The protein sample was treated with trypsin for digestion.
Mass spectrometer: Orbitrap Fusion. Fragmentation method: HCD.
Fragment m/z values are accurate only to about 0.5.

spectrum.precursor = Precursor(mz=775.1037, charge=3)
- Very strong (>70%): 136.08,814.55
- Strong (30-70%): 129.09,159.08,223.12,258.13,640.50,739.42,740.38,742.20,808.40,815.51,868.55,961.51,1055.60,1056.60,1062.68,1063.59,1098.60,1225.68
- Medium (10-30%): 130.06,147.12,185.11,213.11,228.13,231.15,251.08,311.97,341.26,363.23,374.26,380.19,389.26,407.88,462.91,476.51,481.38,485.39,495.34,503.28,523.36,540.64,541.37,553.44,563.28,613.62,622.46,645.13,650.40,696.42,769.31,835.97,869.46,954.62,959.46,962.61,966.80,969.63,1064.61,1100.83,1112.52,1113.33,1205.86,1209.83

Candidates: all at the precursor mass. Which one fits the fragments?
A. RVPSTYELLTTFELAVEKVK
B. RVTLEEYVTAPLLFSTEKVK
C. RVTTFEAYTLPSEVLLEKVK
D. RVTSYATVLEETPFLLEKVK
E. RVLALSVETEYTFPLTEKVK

E, which is RVLALSVETEYTFPLTEKVK. b and y ions matched in the spectrum: 7 for A, 7 for B, 5 for C, 5 for D and 19 for E.

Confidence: 99%
Peak annotations: {"immonium Y": 136.08, "y7+": 814.55, "y9+": 1062.68, "b10+": 1098.60, "b7+": 739.42, "a1+ or y1-H2O+": 129.09, "y7+ isotope": 815.51, "y8+": 961.51, "b8+": 868.55, "y10+": 1225.68, "b6+": 640.50, "y8+ isotope": 962.61, "b3++": 185.11, "precursor-H2O+++": 769.31, "b9++ or y4-H2O+": 485.39, "b9+": 969.63, "b5+": 553.44, "y8++": 481.38, "y1+": 147.12, "y7++": 407.88, "b6-H2O+ or b11-H2O++": 622.46, "a2+ or y2-H2O+": 228.13, "y10++": 613.62, "y3+": 374.26, "a3+": 341.26, "y4+": 503.28}